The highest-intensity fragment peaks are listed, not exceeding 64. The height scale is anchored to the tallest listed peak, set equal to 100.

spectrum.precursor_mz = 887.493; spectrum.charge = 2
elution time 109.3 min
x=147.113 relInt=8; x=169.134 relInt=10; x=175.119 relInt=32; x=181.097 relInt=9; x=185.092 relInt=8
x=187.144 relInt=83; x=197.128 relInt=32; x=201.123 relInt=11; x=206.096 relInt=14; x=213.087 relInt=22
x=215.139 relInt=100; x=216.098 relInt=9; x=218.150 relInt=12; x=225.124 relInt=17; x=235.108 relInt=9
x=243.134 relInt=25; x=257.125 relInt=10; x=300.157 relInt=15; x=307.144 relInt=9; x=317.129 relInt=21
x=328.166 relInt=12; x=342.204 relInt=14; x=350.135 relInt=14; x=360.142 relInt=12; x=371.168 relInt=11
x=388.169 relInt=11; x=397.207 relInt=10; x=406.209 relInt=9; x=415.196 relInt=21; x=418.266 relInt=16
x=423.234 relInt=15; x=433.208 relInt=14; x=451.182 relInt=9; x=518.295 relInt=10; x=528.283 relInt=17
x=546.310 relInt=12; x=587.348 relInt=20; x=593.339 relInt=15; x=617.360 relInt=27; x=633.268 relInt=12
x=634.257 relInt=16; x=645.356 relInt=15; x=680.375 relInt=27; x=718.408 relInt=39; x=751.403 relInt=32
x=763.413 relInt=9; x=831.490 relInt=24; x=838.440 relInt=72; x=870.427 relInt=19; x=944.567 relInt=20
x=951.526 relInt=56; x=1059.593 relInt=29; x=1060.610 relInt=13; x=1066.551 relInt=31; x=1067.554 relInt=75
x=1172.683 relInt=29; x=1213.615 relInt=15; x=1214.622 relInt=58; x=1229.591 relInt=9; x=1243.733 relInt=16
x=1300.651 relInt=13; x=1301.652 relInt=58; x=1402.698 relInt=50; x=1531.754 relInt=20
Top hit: TIMGQALDLLTAQSIAK
Chance of being right: 99%
Modified residues: none | Monoisotopic mass: 1772.9706 Da | Share of listed intensity explained: 35% | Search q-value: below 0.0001 | Precursor neutral mass: 1772.971 Da | Order not shown by the fragments: T1-I2, M3-Q5, A12-Q13, S14-I15
Annotated peaks:
- 215.139: b2
- 187.144: a2
- 718.408: y7
- 197.128: b2-H2O
- 1059.593: y10
- 1172.683: y11
- 617.360: y6
- 831.490: y8
- 317.129: MGQ internal
- 944.567: y9
- 418.266: y4
- 1243.733: y12
- 300.157: ALD internal
- 342.204: LDL internal
- 328.166: b3-H2O
- 218.150: y2
- 201.123: y2-NH3
- 257.125: GQA internal
- 147.113: y1

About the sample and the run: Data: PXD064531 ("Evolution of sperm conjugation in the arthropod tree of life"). Recorded for this sample: organism: Cuerna striata; material: spermatostyles (pooled from several males); extract: SDS-PAGE gel slice, in-gel tryptic digest; fraction: gel slice 3. The proteins underwent trypsin digestion. Spectra from Orbitrap Fusion Lumos.